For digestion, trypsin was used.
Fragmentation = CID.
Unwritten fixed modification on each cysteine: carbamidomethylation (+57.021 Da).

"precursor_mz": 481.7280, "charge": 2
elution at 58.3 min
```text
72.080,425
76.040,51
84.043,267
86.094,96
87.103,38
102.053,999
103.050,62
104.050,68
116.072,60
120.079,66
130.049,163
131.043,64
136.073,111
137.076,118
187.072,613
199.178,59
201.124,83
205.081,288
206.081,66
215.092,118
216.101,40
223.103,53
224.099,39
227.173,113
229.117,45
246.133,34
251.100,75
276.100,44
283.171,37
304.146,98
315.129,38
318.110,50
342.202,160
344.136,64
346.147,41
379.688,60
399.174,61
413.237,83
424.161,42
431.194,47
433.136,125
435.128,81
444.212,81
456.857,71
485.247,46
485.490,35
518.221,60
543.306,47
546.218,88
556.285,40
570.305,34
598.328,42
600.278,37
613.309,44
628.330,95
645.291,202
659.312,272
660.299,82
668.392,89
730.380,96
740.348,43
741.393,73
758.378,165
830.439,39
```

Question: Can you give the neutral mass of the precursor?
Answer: Result 961.441 Da; calc: (m/z − 1.00728) × 2.

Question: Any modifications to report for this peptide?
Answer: No modifications to list.

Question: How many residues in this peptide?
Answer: The peptide has 9 residues.

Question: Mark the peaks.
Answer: 76.04 [y1 +G] | 205.08 [y2 +E] | 304.15 [y3 +V] | 227.17 [b2 +LL] | 342.20 [b3 +D] | 413.24 [b4 +A] | 659.31 [b6 +MD] | 758.38 [b7 +V] | 187.07 [y2-H2O] | 199.18 [a2] | 730.38 [a7] | 318.11 [int. DAM] | 431.19 [int. LDAM] | 433.14 [int. DAMD] | 72.08 [immonium V] | 84.04 [immonium E-H2O] | 86.09 [immonium L/I] | 102.05 [immonium E] | 104.05 [immonium M]

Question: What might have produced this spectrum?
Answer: LLDAMDVEG
ID confidence: 99%
Could also be: none

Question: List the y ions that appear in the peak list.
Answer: y1, y2 and y3.